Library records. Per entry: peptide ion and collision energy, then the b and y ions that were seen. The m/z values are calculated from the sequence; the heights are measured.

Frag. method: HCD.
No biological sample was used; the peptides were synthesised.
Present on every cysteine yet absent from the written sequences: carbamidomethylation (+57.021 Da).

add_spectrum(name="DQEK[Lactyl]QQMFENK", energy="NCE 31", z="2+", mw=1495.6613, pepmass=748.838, peakList=[
    (147.113,38,"y1"),
    (244.093,100,"b2"),
    (261.156,37,"y2"),
    (373.135,15,"b3"),
    (390.198,15,"y3"),
    (537.267,33,"y4"),
    (573.251,23,"b4"),
    (668.307,24,"y5"),
    (691.324,2,"y10²⁺"),
    (796.366,16,"y6"),
    (924.424,23,"y7"),
    (960.409,4,"b7"),
    (1124.541,9,"y8"),
    (1253.583,8,"y9"),
    (1381.642,1,"y10")
])

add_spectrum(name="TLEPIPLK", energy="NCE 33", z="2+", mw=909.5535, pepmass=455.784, peakList=[
    (147.113,100,"y1"),
    (215.139,25,"b2"),
    (260.197,6,"y2"),
    (357.250,10,"y3"),
    (441.234,32,"b4"),
    (554.318,10,"b5"),
    (651.371,31,"b6")
])

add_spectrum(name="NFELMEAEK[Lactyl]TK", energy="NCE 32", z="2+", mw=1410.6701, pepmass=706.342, peakList=[
    (147.113,72,"y1"),
    (248.160,14,"y2"),
    (262.119,100,"b2"),
    (391.161,66,"b3"),
    (448.277,30,"y3"),
    (504.245,12,"b4"),
    (648.356,27,"y5"),
    (649.321,2,"y10²⁺"),
    (764.328,3,"b6"),
    (777.399,54,"y6"),
    (908.439,64,"y7"),
    (1021.523,35,"y8"),
    (1150.566,33,"y9")
])

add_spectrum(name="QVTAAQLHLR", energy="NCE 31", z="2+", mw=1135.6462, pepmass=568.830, peakList=[
    (175.119,33,"y1"),
    (228.134,21,"b2"),
    (288.203,20,"y2"),
    (369.224,11,"y6²⁺"),
    (400.219,3,"b4"),
    (404.743,12,"y7²⁺"),
    (425.262,22,"y3"),
    (455.267,15,"y8²⁺"),
    (471.256,1,"b5"),
    (504.801,1,"y9²⁺"),
    (538.346,24,"y4"),
    (666.405,27,"y5"),
    (712.399,1,"b7"),
    (737.442,41,"y6"),
    (808.479,30,"y7"),
    (849.458,1,"b8"),
    (909.526,100,"y8"),
    (1008.595,5,"y9")
])